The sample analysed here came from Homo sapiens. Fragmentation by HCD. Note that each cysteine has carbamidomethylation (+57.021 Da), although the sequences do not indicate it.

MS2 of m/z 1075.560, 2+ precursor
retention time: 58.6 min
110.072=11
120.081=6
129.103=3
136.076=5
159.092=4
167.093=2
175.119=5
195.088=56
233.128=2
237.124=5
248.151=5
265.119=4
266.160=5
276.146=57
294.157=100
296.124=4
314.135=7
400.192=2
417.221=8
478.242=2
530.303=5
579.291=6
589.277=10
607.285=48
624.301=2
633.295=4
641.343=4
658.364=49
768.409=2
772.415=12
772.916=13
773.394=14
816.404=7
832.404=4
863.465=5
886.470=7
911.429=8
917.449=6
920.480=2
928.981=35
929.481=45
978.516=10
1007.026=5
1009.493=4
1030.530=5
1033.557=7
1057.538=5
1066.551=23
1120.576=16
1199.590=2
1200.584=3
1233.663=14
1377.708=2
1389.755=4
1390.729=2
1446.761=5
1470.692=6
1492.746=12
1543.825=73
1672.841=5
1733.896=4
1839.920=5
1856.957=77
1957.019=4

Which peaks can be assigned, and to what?
  110.072 immonium H
  120.081 immonium F
  167.093 a2+
  175.119 y1+
  195.088 b2+
  266.160 a3+
  276.146 b3-H2O+
  294.157 b3+
  296.124 internal-PSE-H2O
  314.135 internal-PSE
  400.192 y3-NH3+
  417.221 y3+
  478.242 b5+
  530.303 y4+
  579.291 a6+
  589.277 b6-H2O+
  607.285 b6+
  641.343 y5-NH3+
  658.364 y5+
  772.415 y14++
  772.916 y14++ 13C
  773.394 y6+
  886.470 y7+
  917.449 b10+
  928.981 y17++
  929.481 y17++ 13C
  978.516 y18++
  1007.026 y19++
  1030.530 b11+
  1066.551 precursor-H2O++
  1120.576 y9+
  1233.663 y10+
  1377.708 b14+
  1389.755 y12+
  1446.761 y13+
  1492.746 b15+
  1543.825 y14+
  1733.896 b17+
  1839.920 y17-NH3+
  1856.957 y17+

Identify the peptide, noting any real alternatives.
HGVPSEPGGVLSFLDQINQR, probability 99%

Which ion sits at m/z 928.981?
Assignment for m/z 928.981: y17++, i.e. the last 17 residues (PSEPGGVLSFLDQINQR), charge 2+.